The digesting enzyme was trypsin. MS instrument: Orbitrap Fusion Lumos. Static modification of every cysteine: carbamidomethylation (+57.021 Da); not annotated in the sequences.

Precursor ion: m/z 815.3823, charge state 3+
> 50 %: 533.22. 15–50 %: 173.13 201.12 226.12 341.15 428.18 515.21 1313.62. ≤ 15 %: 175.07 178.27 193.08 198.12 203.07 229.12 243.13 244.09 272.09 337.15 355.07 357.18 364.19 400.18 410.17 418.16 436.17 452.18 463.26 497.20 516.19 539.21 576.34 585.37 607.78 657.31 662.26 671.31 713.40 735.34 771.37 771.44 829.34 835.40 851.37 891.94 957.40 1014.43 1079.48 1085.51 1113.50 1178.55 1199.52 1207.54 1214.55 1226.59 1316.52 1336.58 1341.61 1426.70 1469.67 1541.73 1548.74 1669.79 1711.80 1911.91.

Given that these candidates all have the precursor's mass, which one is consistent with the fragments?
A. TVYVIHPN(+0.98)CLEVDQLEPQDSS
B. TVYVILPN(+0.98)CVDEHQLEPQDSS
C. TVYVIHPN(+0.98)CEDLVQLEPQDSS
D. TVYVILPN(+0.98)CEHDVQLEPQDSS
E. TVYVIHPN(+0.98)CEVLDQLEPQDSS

E
For the b and y ions, the match counts are 17 for A, 14 for B, 18 for C, 14 for D and 21 for E.

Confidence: very likely
Annotated peaks: 173.13 a2; 175.07 y2-H2O; 193.08 y2; 198.12 int PQ-CO; 201.12 b2; 203.07 int DS; 226.12 int PQ; 229.12 int EV; 243.13 int LE; 244.09 int DQ; 341.15 int PQD; 357.18 int LDQ; 364.19 b3; 418.16 y4-H2O; 428.18 int PQDS; 436.17 y4; 463.26 b4; 515.21 y5-H2O; 516.19 y5-NH3; 533.22 y5; 576.34 b5; 607.78 b10++; 657.31 b11++; 662.26 y6; 713.40 b6; 771.37 b13++; 835.40 b14++; 891.94 b15++; 1085.51 b9; 1113.50 y10-H2O; 1214.55 b10; 1313.62 b11; 1341.61 y12-H2O; 1426.70 b12; 1541.73 b13; 1669.79 b14; 1911.91 b16